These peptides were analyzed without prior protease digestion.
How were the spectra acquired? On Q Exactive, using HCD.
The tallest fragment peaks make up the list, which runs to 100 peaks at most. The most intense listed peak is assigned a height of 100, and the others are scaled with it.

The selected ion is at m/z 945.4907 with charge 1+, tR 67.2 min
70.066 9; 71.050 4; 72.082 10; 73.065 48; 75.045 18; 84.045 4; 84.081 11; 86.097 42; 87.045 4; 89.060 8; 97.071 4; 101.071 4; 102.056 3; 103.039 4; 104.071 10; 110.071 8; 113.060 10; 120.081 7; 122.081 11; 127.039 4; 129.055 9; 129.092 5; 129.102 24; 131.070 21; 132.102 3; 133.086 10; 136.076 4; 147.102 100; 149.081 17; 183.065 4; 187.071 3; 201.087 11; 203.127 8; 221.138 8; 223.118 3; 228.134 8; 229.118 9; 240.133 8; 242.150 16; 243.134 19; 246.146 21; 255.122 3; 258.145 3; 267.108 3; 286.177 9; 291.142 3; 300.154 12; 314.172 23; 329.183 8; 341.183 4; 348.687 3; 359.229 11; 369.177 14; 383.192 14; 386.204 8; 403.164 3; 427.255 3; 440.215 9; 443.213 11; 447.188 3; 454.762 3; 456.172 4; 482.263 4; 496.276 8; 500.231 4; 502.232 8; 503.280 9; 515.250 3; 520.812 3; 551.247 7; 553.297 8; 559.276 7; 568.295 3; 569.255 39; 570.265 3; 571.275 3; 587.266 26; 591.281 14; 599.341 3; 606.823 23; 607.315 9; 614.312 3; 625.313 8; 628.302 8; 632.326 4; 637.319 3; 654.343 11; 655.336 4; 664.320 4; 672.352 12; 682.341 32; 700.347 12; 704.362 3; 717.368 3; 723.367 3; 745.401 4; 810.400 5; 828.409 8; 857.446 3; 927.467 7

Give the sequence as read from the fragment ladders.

The neutral mass is 944.483 Da for the 1+ precursor at m/z 945.4907.

Series: y; read from: C-terminus; start: water plus a proton (19.018):
y2 246.146: +227.128 = perhaps A + R, or L/I + N, or Q + V (order unknown)
y3 359.229: +113.083 = L/I
y5 503.280: +144.051 = perhaps G + S (order unknown)
y6 632.326: +129.046 = E
y7 745.401: +113.075 = L/I
Between the last y ion and the whole peptide (MH+): 200.09 = perhaps A + E (order unknown)

b fragments, read from the N-terminus, starting with one proton (1.007):
b2 201.087: +200.080 = perhaps A + E, or C + P (order unknown)
b3 314.172: +113.085 = L/I
b4 443.213: +129.041 = E
b5 500.231: +57.018 = G
b6 587.266: +87.035 = S
b7 700.347: +113.081 = L/I
b8 828.409: +128.062 = Q
Between the last b ion and the whole peptide (MH+ - H2O): 99.07 = V

So far the sequence reads [200.080 Da]LEGSLQV, with masses in place of the unread parts. Any L could be I.

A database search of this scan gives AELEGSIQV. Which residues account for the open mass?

200.080: AE, 200.080 by calculation
Peptide mass: 944.481 Da (calculated).

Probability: 0.99
Explained peaks:
y2: 246.15
y3: 359.23
y5: 503.28
y6: 632.33
y7: 745.40
b2: 201.09
b3: 314.17
b4: 443.21
b5: 500.23
b6: 587.27
b7: 700.35
b8: 828.41
y2-H2O: 228.13
y6-H2O: 614.31
b6-H2O: 569.26
b7-H2O: 682.34
b8-H2O: 810.40
a3: 286.18
a6: 559.28
a7: 672.35
precursor-H2O: 927.47
internal GSI-H2O: 240.13
internal GSI: 258.15
internal LEG: 300.15
internal SIQ: 329.18
internal GSIQ: 386.20
immonium V: 72.08
immonium E-H2O: 84.05
immonium L/I: 86.10
immonium Q: 101.07
immonium E: 102.06